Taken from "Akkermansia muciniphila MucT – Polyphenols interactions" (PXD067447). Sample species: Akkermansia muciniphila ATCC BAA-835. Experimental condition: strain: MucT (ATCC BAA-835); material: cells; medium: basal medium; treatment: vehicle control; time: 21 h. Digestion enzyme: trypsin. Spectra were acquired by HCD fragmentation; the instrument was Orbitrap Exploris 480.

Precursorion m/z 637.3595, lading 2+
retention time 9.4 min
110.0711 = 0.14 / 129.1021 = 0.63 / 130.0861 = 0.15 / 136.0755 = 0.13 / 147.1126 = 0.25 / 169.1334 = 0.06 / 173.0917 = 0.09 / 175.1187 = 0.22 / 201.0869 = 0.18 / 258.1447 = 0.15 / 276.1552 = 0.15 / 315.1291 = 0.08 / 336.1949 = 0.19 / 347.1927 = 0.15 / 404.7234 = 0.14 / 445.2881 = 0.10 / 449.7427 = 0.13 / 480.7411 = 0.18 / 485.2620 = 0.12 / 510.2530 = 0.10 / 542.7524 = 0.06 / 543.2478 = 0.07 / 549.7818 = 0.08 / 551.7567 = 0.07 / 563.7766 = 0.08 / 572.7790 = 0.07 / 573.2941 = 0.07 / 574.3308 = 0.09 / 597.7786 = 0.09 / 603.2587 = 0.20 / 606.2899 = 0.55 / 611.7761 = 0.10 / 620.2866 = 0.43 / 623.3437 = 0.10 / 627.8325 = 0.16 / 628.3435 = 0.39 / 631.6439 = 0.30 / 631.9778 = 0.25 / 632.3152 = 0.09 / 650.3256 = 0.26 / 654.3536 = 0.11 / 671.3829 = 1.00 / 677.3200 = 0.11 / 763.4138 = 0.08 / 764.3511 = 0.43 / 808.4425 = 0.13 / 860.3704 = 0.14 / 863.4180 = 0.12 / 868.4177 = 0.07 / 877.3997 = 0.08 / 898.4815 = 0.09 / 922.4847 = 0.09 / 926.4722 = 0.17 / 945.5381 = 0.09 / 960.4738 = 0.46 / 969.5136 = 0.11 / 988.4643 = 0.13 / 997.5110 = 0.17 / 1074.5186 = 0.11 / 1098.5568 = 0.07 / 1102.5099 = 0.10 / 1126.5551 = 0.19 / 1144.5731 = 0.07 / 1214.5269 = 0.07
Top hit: EAKNDLSGAIKK - 0.90
Molecular formula: C54H96N16O19
Precursor error: +0.5 ppm
Cleavages seen: 3 of 11
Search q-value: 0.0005
Precursor neutral mass: 1272.704 Da
Peak labels: 129.10 = y1-H2O; 130.09 = y1-NH3; 147.11 = y1; 173.09 = a2; 201.09 = b2; 628.34 = parent-H2O^2+; 868.42 = b9-H2O; 945.54 = y9
Probable co-eluting peptide: AMREDWAKNHPEAAKR (3+, m/z 637.32): 175.12 = y1; 445.29 = y4; 574.33 = y5; 603.26 = b5; 671.38 = y6; 808.44 = y7; 860.37 = b7; 922.48 = y8; 988.46 = b8; 1102.51 = b9